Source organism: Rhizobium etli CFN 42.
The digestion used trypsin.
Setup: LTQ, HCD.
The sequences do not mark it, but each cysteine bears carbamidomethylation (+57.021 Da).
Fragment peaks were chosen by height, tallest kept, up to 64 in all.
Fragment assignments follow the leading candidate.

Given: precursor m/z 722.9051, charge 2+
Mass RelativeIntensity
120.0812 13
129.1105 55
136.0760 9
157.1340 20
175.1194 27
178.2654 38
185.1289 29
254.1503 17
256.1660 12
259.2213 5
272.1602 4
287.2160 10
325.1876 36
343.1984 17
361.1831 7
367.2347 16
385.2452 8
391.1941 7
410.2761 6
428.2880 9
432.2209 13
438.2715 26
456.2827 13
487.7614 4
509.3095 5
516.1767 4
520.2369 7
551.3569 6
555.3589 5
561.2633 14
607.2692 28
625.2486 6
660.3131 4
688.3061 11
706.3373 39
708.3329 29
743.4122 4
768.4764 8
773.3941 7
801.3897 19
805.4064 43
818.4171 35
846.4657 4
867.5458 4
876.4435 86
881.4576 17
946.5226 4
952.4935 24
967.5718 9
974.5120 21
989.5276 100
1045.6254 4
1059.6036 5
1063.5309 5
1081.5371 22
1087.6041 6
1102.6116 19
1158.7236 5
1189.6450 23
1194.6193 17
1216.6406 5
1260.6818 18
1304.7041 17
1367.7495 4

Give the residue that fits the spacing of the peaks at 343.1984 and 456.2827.
A difference of 113.0843 is observed; it matches leucine or isoleucine (L/I), residue mass 113.0841.

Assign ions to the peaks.
ion	m/z
y_1	175.12
y_3	391.19
y_4	520.24
y_5	607.27
y_6	706.34
y_7	805.41
y_8	876.44
y_9	989.53
y_10	1102.61
y_11	1189.65
y_12	1260.68
b_2	185.13
b_3	256.17
b_4	343.20
b_5	456.28
b_4-H2O	325.19
b_5-H2O	438.27
b_6-H2O	551.36
a_2	157.13
a_5	428.29
internal-LAS-H2O	254.15
internal-LAS	272.16
internal-LASI	385.25

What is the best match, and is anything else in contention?
ALASIIAVVSETDR
Est. probability: 0.99
Close rivals: -

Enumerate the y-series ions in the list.
y1, y3, y4, y5, y6, y7, y8, y9, y10, y11 and y12.

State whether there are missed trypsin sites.
None were missed.

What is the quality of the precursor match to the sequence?
Referenced to the computed m/z of 722.9039, the error is +1.6 ppm.

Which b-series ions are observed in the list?
b2, b3, b4 and b5.